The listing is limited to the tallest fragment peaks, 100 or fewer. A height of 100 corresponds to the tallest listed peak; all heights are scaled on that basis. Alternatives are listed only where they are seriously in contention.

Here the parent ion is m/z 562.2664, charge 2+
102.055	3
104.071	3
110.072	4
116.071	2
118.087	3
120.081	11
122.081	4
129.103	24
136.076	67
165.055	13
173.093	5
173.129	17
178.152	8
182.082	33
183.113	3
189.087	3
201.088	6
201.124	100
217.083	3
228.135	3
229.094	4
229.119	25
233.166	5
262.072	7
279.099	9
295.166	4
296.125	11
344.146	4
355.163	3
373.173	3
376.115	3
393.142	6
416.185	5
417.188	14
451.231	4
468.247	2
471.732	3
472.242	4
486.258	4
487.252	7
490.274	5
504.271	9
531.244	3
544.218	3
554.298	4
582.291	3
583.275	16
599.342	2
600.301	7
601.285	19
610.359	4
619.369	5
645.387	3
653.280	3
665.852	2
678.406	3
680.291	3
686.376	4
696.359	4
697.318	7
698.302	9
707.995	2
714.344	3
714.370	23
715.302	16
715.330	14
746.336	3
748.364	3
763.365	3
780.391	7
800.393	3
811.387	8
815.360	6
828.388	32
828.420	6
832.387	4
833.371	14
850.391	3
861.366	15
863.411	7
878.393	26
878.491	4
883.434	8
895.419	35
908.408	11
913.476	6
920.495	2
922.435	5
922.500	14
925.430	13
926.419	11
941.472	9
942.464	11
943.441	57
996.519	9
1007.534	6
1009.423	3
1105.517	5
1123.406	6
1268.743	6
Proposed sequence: DLDKELNNY - 0.99
Chemical formula: C48H74N12O19
Theoretical neutral mass: 1122.5193 Da
Mass error: -1.0 ppm
Matched intensity: 47%
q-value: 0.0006
Protein match: Nucleolar protein 58 (NOP58, Q9Y2X3)
Protein positions: 171-179
Species: Homo sapiens
Explained peaks:
y1	182.082
y2	296.125
y6	780.391
y7	895.419
b2	229.119
b3	344.146
b4	472.242
b5	601.285
b6	714.370
b7	828.420
b8	942.464
b8^2	471.732
y2-NH3	279.099
y3-NH3	393.142
y6-NH3	763.365
y7-NH3	878.393
b5-H2O	583.275
b6-H2O	696.359
b7-NH3	811.387
b8-NH3	925.430
a2	201.124
a6	686.376
int(LN)	228.135
int(NN)	229.094
int(DKE-H2O)	355.163
int(DKE)	373.173
int(LDKE)	486.258
imm E	102.055
imm Y	136.076

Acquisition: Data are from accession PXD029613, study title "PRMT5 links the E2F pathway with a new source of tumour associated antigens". The material is from Homo sapiens. Experimental condition: strain: HCT116; material: colon cancer cells. Prep note: protease digestion skipped. Acquisition was done on Orbitrap Fusion Lumos.